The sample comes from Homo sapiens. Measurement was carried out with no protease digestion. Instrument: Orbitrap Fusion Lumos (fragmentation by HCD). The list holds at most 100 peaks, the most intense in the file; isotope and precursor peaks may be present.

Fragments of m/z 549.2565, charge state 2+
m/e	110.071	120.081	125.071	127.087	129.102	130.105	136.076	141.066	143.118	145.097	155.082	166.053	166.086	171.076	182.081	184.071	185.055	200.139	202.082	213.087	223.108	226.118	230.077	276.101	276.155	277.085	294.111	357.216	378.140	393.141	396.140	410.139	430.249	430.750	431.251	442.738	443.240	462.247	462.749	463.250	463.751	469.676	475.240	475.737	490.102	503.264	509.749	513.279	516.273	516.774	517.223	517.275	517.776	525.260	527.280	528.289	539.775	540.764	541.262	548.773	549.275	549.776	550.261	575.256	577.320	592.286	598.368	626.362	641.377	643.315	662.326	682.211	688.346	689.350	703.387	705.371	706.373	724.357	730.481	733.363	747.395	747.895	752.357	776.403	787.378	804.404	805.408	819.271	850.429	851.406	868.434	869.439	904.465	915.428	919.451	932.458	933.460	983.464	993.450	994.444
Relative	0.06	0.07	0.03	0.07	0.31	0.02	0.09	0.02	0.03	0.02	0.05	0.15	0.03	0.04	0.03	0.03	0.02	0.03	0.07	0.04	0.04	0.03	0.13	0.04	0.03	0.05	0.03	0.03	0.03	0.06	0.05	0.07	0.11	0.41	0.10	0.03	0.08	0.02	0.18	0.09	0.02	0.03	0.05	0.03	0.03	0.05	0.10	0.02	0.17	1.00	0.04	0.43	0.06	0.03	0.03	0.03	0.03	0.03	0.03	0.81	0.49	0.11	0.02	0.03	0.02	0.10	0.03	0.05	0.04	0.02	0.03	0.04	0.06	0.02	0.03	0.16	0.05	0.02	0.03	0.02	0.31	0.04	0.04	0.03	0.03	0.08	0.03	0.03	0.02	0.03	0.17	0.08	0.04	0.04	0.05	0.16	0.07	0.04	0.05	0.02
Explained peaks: 166.053 [y1]; 294.111 [y2]; 592.286 [y5]; 705.371 [y6]; 868.434 [y7]; 983.464 [y8]; 230.077 [b2]; 393.141 [b3]; 662.326 [b5]; 733.363 [b6]; 804.404 [b7]; 932.458 [b8]; 276.101 [y2-H2O]; 277.085 [y2-NH3]; 528.289 [y5-CH4SO]; 575.256 [y5-NH3]; 641.377 [y6-CH4SO]; 688.346 [y6-NH3]; 851.406 [y7-NH3]; 787.378 [b7-NH3]; 915.428 [b8-NH3]; 202.082 [a2]; 776.403 [a7]; 904.465 [a8]; 136.076 [imm Y]; 689.350 [y6-NH3 13C]; 706.373 [y6 13C]; 805.408 [b7 13C]; 869.439 [y7 13C]; 933.460 [b8 13C]
Matches: {"NDYLRAAQM[+15.9949]": "99%"}
Theoretical neutral mass: 1096.4971 Da | Error: +1.2 ppm | Matched intensity: 23% | Source protein: RNA-binding protein 14 (RBM14, Q96PK6) | Residues: 653-661 | Taxon: Homo sapiens | Neutral mass: 1096.498 Da | Order not fixed by the main ion series: none